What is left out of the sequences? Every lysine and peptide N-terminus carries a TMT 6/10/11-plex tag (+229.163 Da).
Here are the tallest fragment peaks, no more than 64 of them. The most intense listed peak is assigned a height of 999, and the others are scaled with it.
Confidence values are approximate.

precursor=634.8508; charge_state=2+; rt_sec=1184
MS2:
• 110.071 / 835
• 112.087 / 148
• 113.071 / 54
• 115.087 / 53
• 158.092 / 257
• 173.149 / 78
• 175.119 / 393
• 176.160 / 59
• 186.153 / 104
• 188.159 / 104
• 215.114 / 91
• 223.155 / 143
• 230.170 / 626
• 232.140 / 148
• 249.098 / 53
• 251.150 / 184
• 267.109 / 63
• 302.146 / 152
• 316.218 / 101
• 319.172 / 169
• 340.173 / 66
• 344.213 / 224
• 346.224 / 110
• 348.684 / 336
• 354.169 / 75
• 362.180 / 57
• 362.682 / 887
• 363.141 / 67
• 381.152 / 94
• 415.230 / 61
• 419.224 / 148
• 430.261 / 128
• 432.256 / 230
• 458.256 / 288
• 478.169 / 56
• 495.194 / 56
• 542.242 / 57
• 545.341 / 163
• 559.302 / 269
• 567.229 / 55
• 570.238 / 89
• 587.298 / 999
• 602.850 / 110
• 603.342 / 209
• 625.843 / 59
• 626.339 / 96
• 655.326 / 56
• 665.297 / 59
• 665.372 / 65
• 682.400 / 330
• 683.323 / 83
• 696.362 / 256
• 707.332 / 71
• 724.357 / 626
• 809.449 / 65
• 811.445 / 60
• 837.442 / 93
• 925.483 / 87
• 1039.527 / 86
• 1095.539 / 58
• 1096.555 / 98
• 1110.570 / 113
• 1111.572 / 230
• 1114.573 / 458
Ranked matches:
1. NNEHLLSGR | near certain
Calculated monoisotopic mass: 1267.6836 Da
Precursor mass error: +2.7 ppm
Matched intensity: 75%
Cleavages seen: 8 of 8
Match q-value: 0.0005
Source protein: Defensin-2 (P81930)
Protein's organism: Pisum sativum
Precursor neutral mass: 1267.687 Da
Annotated peaks: {"imm(H)": 110.071, "imm(R-NH3)": 112.087, "y1-NH3+": 158.092, "y1+": 175.119, "y2-NH3+": 215.114, "int. HL-CO": 223.155, "tag ion": 230.170, "y2+": 232.140, "int. EH-H2O": 249.098, "int. HL": 251.150, "int. EH": 267.109, "y3-NH3+": 302.146, "a1+": 316.218, "y3+": 319.172, "b1+": 344.213, "b4-NH3++": 354.169, "b4++": 362.682, "int. NEH-H2O": 363.141, "int. NEH": 381.152, "y4-NH3+": 415.230, "b5++": 419.224, "a2+": 430.261, "y4+": 432.256, "b2+": 458.256, "y5+": 545.341, "a3+": 559.302, "b3+": 587.298, "precursor-H2O++": 625.843, "precursor-NH3++": 626.339, "y6-NH3+": 665.372, "y6+": 682.400, "a4+": 696.362, "b4-NH3+": 707.332, "b4+": 724.357, "a5+": 809.449, "y7+": 811.445, "b5+": 837.442, "y8+": 925.483}

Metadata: The biological source of the sample is Lathyrus oleraceus subsp. oleraceus. The sample: material: seed protein isolate. The peptides come from proteins digested with trypsin. Recorded with HCD fragmentation (instrument: Q Exactive).